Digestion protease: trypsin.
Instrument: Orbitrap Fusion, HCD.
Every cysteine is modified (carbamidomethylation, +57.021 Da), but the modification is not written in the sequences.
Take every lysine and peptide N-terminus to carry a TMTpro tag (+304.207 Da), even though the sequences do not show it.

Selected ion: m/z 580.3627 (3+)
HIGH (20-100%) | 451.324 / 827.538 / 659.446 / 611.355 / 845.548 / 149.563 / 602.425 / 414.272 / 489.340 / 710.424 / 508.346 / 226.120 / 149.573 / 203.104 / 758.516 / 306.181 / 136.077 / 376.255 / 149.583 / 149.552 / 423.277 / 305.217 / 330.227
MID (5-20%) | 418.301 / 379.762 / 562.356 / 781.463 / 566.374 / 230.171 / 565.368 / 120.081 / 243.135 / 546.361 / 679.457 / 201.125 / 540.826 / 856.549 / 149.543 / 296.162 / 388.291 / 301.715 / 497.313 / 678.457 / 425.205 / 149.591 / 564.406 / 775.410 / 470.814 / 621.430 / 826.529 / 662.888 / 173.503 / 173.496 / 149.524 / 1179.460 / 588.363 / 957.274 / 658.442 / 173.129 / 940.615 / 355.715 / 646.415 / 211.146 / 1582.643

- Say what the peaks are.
  451.324 [y(1) +K], 611.355 [y(2) +C], 306.181 [y(2)++], 710.424 [y(3) +V], 355.715 [y(3)++], 781.463 [y(4) +A], 540.826 [y(7)++ +VSL], 376.255 [b(1) +A], 489.340 [b(2) +I], 602.425 [b(3) +L], 659.446 [b(4) +G], 758.516 [b(5) +V], 845.548 [b(6) +S], 827.538 [b(6)-H2O], 940.615 [b(7)-H2O], 173.129 [internal SL-CO], 201.125 [internal SL], 305.217 [whole tag]

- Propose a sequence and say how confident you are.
  AILGVSLAVCK
Confidence in the match: 99%